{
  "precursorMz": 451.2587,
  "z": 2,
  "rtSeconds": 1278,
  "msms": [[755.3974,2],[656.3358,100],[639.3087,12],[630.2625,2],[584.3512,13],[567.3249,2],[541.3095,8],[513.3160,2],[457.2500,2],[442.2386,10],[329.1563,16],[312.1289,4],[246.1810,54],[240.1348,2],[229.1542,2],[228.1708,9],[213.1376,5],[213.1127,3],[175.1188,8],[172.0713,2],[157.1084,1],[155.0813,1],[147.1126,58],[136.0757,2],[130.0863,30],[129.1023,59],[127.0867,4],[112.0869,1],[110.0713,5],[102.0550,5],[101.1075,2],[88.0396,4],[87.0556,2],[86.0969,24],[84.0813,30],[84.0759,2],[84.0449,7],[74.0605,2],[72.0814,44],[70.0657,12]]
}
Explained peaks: 147.1126 (y1 +K), 246.1810 (y2 +V), 329.1563 (b3 +RGD), 442.2386 (b4 +I), 541.3095 (b5 +V), 656.3358 (b6 +D), 755.3974 (b7 +V), 129.1023 (y1-H2O), 130.0863 (y1-NH3), 228.1708 (y2-H2O), 229.1542 (y2-NH3), 312.1289 (b3-NH3), 213.1127 (b4-NH3^2), 639.3087 (b6-NH3), 513.3160 (a5), 72.0814 (Imm-V), 84.0813 (Imm-K-NH3), 86.0969 (Imm-L/I), 88.0396 (Imm-D), 101.1075 (Imm-K), 112.0869 (Imm-R-NH3)
Putative peptide: RGDIVDVK
Estimated probability: 0.99
Chemical formula: C38H68N12O13
Error: -0.0 ppm
Cleavages seen: 5 of 7
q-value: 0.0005
Source protein: Large ribosomal subunit protein eL21 (DPMN_107316, A0A9D4QJP1)
Residues: 36-43
Species: Dreissena polymorpha
Observed mass: 900.503 Da

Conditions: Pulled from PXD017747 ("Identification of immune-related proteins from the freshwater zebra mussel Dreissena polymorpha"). The analysed material came from Dreissena polymorpha. The proteins were cleaved with trypsin. The measurements were made on Q Exactive HF.